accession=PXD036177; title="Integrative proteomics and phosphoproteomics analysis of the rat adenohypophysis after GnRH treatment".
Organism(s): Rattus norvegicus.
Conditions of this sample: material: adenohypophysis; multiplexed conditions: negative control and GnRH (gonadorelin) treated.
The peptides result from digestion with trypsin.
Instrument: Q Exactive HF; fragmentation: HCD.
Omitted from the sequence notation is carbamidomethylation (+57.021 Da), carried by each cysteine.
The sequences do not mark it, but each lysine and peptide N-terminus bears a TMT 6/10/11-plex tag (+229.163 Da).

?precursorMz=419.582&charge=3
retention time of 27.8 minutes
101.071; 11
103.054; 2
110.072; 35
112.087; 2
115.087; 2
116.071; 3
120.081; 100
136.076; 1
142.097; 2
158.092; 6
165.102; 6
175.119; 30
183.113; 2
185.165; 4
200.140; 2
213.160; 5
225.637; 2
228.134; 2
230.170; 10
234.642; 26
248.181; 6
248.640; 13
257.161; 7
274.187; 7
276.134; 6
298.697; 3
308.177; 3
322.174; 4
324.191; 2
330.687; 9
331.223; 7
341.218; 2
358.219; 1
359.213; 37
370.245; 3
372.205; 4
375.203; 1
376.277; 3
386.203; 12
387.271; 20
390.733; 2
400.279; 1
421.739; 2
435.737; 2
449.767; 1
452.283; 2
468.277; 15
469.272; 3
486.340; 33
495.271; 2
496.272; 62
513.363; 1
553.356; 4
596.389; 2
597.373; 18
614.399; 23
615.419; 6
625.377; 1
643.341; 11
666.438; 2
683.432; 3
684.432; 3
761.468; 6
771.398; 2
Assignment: EHFQVLVR
Assignment confidence: 99%
Modified residues: only the fixed ones | Molecular formula: C55[13C]4H94N15[15N]O14 | Monoisotopic mass: 1255.7240 Da | Bond coverage: 7 of 7 | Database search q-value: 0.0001 | Residues whose order the peaks leave open: none
Fragment ions:
101.071	Q immonium
110.072	H immonium
112.087	R-NH3 immonium
120.081	F immonium
158.092	y(1)-NH3
175.119	y(1)
185.165	int VL-CO
200.140	int QV-CO
213.160	int VL
228.134	int QV
230.170	intact tag
248.640	b(2)(2+)
257.161	y(2)-NH3
274.187	y(2)
276.134	int FQ
322.174	b(3)(2+)
341.218	int QVL
359.213	b(1)
370.245	y(3)-NH3
375.203	int FQV
386.203	b(4)(2+)
387.271	y(3)
435.737	b(5)(2+)
449.767	y(7)(2+)
468.277	a(2)
486.340	y(4)
496.272	b(2)
597.373	y(5)-NH3
614.399	y(5)
643.341	b(3)
761.468	y(6)
771.398	b(4)